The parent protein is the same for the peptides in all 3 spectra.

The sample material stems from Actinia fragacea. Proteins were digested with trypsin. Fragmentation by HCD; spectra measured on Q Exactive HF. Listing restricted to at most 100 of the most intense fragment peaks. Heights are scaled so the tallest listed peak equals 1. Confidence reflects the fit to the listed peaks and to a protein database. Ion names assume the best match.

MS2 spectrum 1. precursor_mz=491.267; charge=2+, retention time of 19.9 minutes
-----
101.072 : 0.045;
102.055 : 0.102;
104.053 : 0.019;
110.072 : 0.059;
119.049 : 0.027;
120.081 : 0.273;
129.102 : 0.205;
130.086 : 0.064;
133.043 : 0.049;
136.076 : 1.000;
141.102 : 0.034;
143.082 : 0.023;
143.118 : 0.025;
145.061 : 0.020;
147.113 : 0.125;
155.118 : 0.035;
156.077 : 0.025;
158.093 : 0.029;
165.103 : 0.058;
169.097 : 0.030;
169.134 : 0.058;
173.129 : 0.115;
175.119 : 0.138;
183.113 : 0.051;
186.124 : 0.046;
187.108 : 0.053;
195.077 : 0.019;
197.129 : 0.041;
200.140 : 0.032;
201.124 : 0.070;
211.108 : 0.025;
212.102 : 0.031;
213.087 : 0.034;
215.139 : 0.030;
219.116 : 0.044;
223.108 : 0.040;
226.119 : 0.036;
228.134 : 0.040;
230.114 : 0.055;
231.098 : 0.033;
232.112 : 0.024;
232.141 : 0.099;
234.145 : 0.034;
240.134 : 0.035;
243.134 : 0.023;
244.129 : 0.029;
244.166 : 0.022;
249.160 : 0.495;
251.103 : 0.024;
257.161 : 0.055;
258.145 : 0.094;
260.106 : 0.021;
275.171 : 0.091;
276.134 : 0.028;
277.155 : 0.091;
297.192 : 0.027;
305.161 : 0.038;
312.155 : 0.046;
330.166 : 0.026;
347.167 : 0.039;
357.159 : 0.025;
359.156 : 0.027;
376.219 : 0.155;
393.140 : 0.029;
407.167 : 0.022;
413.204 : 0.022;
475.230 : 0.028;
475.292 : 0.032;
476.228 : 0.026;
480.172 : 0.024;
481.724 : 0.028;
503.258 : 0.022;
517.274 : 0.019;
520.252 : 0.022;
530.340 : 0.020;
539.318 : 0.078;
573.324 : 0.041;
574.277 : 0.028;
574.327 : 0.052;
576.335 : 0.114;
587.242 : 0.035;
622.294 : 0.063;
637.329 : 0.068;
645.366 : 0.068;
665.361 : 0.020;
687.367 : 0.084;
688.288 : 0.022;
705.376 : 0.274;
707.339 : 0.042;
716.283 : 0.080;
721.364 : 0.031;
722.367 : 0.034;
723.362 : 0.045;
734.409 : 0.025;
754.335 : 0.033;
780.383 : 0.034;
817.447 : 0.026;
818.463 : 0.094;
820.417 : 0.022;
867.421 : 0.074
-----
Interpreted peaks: 147.113 [y1+], 275.171 [y2+], 376.219 [y3+], 475.292 [y4+], 576.335 [y5+], 705.376 [y6+], 818.463 [y7+], 277.155 [b2+], 129.102 [y1-H2O+], 130.086 [y1-NH3+], 257.161 [y2-H2O+], 258.145 [y2-NH3+], 687.367 [y6-H2O+], 249.160 [a2+], 173.129 [int. TV-CO], 183.113 [int. TV-H2O], 201.124 [int. TV], 212.102 [int. TQ-H2O], 213.087 [int. ET-H2O], 215.139 [int. LE-CO], 230.114 [int. TQ], 231.098 [int. ET], 243.134 [int. LE], 312.155 [int. ETV-H2O], 330.166 [int. ETV], 101.072 [Imm-Q], 102.055 [Imm-E], 136.076 [Imm-Y]
Interpretation: YLETVTQK
Conf.: 99%

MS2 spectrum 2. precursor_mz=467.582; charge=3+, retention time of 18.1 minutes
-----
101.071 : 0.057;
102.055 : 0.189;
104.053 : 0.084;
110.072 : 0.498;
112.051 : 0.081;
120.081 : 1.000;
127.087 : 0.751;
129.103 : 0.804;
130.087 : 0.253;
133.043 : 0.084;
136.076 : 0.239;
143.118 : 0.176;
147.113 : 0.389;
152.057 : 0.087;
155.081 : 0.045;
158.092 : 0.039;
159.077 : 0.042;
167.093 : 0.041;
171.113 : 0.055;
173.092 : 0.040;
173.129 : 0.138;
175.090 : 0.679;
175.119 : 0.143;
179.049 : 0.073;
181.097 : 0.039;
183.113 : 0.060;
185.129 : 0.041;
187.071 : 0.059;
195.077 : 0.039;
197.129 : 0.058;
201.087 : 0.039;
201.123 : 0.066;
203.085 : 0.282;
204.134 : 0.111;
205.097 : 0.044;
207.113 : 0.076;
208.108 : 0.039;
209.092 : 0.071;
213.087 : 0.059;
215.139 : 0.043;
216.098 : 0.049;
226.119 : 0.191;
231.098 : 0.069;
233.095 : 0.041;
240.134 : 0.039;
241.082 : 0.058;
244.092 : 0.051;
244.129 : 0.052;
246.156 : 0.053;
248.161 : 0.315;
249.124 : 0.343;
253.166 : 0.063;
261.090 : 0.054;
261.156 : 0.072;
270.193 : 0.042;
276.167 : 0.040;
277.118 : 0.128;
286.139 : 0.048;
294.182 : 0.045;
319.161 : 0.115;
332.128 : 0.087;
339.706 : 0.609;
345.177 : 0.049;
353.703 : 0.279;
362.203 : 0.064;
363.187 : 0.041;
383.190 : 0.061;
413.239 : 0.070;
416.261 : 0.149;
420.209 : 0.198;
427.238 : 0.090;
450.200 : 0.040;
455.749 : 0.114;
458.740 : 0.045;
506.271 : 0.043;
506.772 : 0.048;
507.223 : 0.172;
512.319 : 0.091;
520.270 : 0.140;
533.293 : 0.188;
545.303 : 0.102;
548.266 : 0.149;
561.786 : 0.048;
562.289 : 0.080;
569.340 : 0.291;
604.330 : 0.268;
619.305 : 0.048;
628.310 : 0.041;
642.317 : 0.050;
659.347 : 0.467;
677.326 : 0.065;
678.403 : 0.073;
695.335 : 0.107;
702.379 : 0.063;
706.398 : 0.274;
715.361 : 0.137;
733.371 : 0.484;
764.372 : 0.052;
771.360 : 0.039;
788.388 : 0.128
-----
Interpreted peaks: 147.113 [y1+], 261.156 [y2+], 362.203 [y3+], 548.266 [y5+], 695.335 [y6+], 270.193 [b2+], 512.319 [b4+], 569.340 [b5+], 706.398 [b6+], 353.703 [b6++], 427.238 [b7++], 455.749 [b8++], 520.270 [b9++], 129.103 [y1-H2O+], 130.087 [y1-NH3+], 244.129 [y2-NH3+], 345.177 [y3-NH3+], 173.092 [y3-NH3++], 677.326 [y6-H2O+], 253.166 [b2-NH3+], 127.087 [b2-NH3++], 276.167 [b5-H2O++], 561.786 [b10-H2O++], 619.305 [b11-NH3++], 678.403 [a6+], 102.055 [Imm-E], 110.072 [Imm-H], 120.081 [Imm-F]
Interpretation: IRIEGHFGETNK
Conf.: 99%

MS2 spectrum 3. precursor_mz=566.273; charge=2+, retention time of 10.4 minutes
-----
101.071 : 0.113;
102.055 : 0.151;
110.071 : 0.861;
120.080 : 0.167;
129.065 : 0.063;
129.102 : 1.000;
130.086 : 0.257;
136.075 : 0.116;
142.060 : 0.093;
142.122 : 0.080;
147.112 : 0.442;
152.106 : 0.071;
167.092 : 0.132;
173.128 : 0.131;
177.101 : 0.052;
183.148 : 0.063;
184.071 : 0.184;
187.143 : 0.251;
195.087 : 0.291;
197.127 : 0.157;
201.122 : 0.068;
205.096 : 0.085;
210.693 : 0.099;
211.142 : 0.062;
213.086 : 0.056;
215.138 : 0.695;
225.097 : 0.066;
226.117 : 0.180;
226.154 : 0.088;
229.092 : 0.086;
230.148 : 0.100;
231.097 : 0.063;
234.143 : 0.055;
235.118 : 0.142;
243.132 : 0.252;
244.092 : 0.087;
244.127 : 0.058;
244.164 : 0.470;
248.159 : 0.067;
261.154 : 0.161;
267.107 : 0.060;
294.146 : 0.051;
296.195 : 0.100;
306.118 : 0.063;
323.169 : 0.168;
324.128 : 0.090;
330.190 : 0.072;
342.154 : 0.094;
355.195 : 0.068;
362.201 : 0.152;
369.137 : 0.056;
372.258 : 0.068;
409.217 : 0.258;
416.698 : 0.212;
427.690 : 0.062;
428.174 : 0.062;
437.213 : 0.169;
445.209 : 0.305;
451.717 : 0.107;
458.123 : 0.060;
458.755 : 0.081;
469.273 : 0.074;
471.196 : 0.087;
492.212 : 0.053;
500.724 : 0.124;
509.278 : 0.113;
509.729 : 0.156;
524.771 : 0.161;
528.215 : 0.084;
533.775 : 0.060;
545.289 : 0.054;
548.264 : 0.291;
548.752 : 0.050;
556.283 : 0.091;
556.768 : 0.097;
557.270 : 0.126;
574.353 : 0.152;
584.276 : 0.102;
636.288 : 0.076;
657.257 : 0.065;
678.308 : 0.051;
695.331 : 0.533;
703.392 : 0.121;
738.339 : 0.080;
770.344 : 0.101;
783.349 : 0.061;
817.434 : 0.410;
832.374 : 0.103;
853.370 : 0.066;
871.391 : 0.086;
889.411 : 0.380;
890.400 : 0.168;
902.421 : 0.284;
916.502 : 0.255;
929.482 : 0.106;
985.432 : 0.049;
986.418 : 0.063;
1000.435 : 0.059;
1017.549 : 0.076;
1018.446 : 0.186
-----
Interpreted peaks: 147.112 [y1+], 261.154 [y2+], 362.201 [y3+], 548.264 [y5+], 695.331 [y6+], 416.698 [y7++], 889.411 [y8+], 445.209 [y8++], 1018.446 [y9+], 509.729 [y9++], 243.132 [b2+], 437.213 [b4+], 584.276 [b5+], 770.344 [b7+], 871.391 [b8+], 985.432 [b9+], 129.102 [y1-H2O+], 130.086 [y1-NH3+], 244.127 [y2-NH3+], 678.308 [y6-NH3+], 1000.435 [y9-H2O+], 500.724 [y9-H2O++], 215.138 [a2+], 409.217 [a4+], 556.283 [a5+], 557.270 [precursor-H2O++], 306.118 [int. EGH-H2O], 324.128 [int. EGH], 342.154 [int. GHF], 471.196 [int. EGHF], 102.055 [Imm-E], 110.071 [Imm-H], 120.080 [Imm-F]
Interpretation: IEGHFGETNK
Conf.: 99%

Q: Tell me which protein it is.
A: Uncharacterized protein LOC116300941 (LOC116300941, A0A6P8IGE3, Actinia tenebrosa).

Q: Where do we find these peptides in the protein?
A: IRIEGHFGETNK (58-69), IEGHFGETNK (60-69), YLETVTQK (136-143).

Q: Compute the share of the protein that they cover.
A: The peptides cover 20 of the 209 residues, i.e. 10%.